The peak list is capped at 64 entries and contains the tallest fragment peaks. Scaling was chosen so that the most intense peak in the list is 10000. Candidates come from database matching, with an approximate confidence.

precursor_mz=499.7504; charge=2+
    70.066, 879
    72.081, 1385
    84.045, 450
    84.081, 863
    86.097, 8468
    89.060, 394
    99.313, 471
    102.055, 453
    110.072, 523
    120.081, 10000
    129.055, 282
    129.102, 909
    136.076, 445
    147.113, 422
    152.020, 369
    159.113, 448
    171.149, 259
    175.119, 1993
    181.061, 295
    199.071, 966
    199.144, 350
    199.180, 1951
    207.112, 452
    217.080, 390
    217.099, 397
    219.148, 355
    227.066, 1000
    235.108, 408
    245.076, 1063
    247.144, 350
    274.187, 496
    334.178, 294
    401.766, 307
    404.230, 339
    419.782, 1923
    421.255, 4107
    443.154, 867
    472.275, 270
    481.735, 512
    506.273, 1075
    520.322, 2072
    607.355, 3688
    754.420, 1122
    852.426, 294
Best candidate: EDFSVFVR
Est. probability: 99%
Modified residues: none
Chemical formula: C46H67N11O14
Theoretical neutral mass: 997.4869 Da
Bonds covered: 6 of 7
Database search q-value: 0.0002
Residues whose order the peaks leave open: E1-D2
Interpreted peaks:
m/z 120.08: Imm-F
m/z 421.26: y3
m/z 607.36: y5
m/z 520.32: y4
m/z 175.12: y1
m/z 72.08: Imm-V
m/z 754.42: y6
m/z 245.08: b2
m/z 227.07: b2-H2O
m/z 274.19: y2
m/z 102.06: a1
m/z 207.11: int. FS-CO
m/z 84.05: Imm-E-H2O
m/z 235.11: int. FS
m/z 217.10: int. FS-H2O
m/z 217.08: a2
m/z 219.15: int. VF-CO
m/z 247.14: int. VF
m/z 404.23: y3-NH3
m/z 852.43: y7-NH3
m/z 334.18: int. FSV

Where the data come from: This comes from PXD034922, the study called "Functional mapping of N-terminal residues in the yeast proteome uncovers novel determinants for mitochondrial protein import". Biological source: Saccharomyces cerevisiae. Sample details: strain: BY4741; material: cells; genotype: ARD1-protein A tagged; treatment: bait Ard1p (NatA); extract: IgG affinity purification of translating ribosomes (sel-TRAP). Enzyme: trypsin. Instrument: Q Exactive (fragmentation by HCD).